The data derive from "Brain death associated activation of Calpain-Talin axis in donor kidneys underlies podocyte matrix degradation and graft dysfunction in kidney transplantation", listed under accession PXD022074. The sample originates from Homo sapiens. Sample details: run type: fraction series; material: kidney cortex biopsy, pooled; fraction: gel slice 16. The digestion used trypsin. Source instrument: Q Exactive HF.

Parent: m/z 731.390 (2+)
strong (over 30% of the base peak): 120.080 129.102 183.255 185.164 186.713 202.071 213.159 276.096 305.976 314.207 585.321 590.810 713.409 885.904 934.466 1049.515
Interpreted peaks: 129.10 (y(1)-H2O), 185.16 (a(2)), 213.16 (b(2)), 314.21 (b(3)), 585.32 (b(6)), 934.47 (y(9)), 1049.52 (y(10))
Best match: VITVDGNIC[+57.0215]TGKGK (probable, 90%)
Chemical formula: C61H108N18O21S; Calculated monoisotopic mass: 1460.7657 Da; Intensity explained: 49%; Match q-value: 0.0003; Source protein: NADH dehydrogenase [ubiquinone] 1 alpha subcomplex subunit 10, mitochondrial (NDUFA10, O95299); Residues: 59-72; Organism: Homo sapiens